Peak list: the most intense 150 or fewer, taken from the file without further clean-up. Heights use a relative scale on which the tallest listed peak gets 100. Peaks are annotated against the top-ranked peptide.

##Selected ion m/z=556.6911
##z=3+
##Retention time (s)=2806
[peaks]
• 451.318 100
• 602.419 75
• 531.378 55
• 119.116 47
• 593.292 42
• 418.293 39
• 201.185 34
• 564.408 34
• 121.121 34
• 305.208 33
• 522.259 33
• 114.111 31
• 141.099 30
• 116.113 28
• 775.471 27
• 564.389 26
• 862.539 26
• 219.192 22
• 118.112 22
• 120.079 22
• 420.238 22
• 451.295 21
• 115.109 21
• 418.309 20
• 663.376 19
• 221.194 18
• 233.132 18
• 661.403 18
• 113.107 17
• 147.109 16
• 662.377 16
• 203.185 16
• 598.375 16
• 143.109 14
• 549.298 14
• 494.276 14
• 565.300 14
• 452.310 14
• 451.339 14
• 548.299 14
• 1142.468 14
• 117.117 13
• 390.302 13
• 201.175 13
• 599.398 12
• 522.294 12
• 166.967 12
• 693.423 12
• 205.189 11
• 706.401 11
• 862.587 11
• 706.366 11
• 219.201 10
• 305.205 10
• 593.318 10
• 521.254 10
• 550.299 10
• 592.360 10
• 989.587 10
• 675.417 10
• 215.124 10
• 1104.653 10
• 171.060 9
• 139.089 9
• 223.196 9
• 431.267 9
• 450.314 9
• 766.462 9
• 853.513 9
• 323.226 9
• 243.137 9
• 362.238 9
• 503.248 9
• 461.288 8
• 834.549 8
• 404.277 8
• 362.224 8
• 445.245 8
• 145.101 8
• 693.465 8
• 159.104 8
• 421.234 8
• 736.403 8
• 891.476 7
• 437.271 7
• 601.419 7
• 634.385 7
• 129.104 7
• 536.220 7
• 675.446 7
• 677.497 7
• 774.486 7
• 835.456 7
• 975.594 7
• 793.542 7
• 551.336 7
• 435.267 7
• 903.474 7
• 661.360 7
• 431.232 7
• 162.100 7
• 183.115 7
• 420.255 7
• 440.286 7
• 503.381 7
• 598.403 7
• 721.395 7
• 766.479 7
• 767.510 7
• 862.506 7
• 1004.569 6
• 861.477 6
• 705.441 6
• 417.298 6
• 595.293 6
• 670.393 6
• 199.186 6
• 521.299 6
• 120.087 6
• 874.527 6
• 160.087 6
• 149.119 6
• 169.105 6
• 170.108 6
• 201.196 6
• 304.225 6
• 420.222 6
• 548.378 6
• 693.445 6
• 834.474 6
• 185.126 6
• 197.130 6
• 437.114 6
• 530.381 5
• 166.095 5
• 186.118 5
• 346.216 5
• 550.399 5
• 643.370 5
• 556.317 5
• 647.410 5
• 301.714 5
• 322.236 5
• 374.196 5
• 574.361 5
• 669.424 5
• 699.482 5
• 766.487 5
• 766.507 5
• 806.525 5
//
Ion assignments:
y1: 451.318
y2: 564.408
y3: 693.445
y4: 806.525
b1: 418.293
b2: 531.378
b3: 602.419
b4: 699.482
b5: 862.539
b7: 1104.653
y3-18: 675.446
a1: 390.302
a2: 503.381
int. LAPY: 445.245
int. PYLE: 503.248
tag reporter: 113.107
tag reporter: 114.111
tag reporter: 115.109
tag reporter: 116.113
tag reporter: 117.117
tag reporter: 118.112
tag reporter: 119.116
tag reporter: 121.121
Rank 1: (+304.21)-ILAPYLEIK(+304.21)
Est. probability: 0.99
Alternatives: nothing close
Modified residues: an iTRAQ 8-plex tag on the N-terminus and an iTRAQ 8-plex tag on K9; Chemical formula: C66[13C]14H134N16[15N]2O19; Explained intensity: 32%; Cleavages seen: 8 of 8; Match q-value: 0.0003; Order not shown by the fragments: none

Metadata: Sample origin: Mus musculus. Conditions of this sample: material: cultured fibroblast cells; time: 24 h treatment; medium: DMEM with 10% fetal bovine serum; mixed in run: normal NIH-3T3 and Ras-transformed NIH-3T3 cells treated with vehicle (DMSO), geldanamycin, PU-H71 or pochoxime A. Enzyme used for proteolysis: trypsin. Mass spectrometer: TripleTOF 5600.